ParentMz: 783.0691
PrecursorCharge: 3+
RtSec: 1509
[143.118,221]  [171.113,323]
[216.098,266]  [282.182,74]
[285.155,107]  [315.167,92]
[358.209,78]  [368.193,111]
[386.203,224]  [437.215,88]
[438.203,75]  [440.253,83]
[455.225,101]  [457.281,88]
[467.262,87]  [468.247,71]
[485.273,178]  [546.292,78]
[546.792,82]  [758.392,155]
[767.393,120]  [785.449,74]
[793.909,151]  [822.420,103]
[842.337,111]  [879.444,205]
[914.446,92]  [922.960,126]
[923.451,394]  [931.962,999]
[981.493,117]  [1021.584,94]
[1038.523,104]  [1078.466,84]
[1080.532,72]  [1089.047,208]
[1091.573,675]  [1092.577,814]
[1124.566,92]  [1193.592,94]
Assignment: VATNVPLAFKIDHVHNNEAGNS
Estimated probability: 90%
Competing matches: n/a
Theoretical neutral mass: 2346.1717 Da
Backbone bonds with an ion: 7 of 21
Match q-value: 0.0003
Protein's organism: Cellulophaga lytica
Measured neutral mass: 2346.185 Da
Peptide ends: one end was not made by the enzyme
Stretches of unproven order: P6-D12, H13-V14, H15-S22
Fragment assignments: 842.337 (y8), 1078.466 (y10), 931.962 (y17^2), 981.493 (y18^2), 1038.523 (y19^2), 1089.047 (y20^2), 1124.566 (y21^2), 171.113 (b2), 386.203 (b4), 485.273 (b5), 922.960 (y17-H2O^2), 923.451 (y17-NH3^2), 1080.532 (y20-NH3^2), 368.193 (b4-H2O), 467.262 (b5-H2O), 468.247 (b5-NH3), 143.118 (a2), 358.209 (a4), 457.281 (a5), 216.098 (internal TN), 282.182 (internal PLA), 315.167 (internal TNV)

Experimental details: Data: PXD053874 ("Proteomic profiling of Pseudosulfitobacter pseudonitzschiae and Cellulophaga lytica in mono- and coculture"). The study's record names Cellulophaga lytica and Pseudosulfitobacter pseudonitzschiae. The sample: material: cells from agar colonies; medium: RMAR agar (1.2% agar). Digestion protease: trypsin. The peptide ions were fragmented by HCD; the mass spectrometer was Orbitrap Exploris 480.